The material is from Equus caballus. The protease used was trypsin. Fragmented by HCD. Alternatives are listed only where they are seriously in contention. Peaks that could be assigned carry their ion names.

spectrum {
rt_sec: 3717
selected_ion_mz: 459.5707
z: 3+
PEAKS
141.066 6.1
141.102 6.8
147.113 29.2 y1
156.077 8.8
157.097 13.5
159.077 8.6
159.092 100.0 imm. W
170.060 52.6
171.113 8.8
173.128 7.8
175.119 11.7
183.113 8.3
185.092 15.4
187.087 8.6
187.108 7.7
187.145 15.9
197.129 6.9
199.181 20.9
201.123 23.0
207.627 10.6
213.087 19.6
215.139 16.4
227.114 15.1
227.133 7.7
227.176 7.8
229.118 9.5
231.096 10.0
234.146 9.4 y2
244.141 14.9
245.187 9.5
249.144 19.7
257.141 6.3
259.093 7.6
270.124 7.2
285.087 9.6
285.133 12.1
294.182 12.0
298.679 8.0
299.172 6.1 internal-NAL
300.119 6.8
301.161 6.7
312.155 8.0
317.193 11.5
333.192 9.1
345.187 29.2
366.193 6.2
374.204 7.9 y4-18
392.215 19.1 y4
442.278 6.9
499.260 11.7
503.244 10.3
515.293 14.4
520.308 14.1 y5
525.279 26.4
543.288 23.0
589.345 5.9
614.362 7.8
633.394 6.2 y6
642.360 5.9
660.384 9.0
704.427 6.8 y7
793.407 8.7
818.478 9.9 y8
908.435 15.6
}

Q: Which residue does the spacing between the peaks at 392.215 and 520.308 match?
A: The observed gap, 128.093, agrees with the residue mass of lysine (K), 128.095.

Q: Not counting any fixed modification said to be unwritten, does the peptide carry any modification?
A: Modifications to report: none.

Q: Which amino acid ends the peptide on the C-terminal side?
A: K (lysine).

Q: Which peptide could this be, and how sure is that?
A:
1) WDAWNALKGTSK: 0.99

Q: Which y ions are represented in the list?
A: y1, y2, y4, y5, y6, y7 and y8.

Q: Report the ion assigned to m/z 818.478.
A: What appears at m/z 818.478 is y8, namely the last 8 residues (NALKGTSK), charge 1+.